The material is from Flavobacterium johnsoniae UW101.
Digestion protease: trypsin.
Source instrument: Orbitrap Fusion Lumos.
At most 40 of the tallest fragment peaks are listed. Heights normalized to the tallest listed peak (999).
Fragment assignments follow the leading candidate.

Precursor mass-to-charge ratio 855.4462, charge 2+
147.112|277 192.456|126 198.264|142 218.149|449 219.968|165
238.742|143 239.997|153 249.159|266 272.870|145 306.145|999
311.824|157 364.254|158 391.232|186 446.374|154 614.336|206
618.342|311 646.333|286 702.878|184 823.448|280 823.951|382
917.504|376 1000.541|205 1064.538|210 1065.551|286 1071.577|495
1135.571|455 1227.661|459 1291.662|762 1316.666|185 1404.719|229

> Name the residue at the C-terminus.
The residue is lysine (K).

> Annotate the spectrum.
147.112 = y1+; 218.149 = y2+; 618.342 = y6+; 917.504 = y9+; 1064.538 = y10+; 1135.571 = y11+; 1291.662 = y13+; 646.333 = y13++; 702.878 = y14++; 306.145 = b3+; 1000.541 = y10-CH4SO+; 1071.577 = y11-CH4SO+; 1227.661 = y13-CH4SO+; 614.336 = y13-CH4SO++; 823.448 = precursor-CH4SO++; 823.951 = precursor-CH4SO++ isotope

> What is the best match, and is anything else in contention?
{"AAYIGVAM[+15.9949]GNKGTEIAK": "99%"}

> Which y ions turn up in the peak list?
y1, y2, y6, y9, y10, y11, y13 and y14.

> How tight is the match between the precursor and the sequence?
Against the calculated m/z of 855.4482, the error is -2.3 ppm.

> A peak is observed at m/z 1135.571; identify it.
Ion y11+ is the peak at m/z 1135.571: the last 11 residues (AMGNKGTEIAK), charge 1+.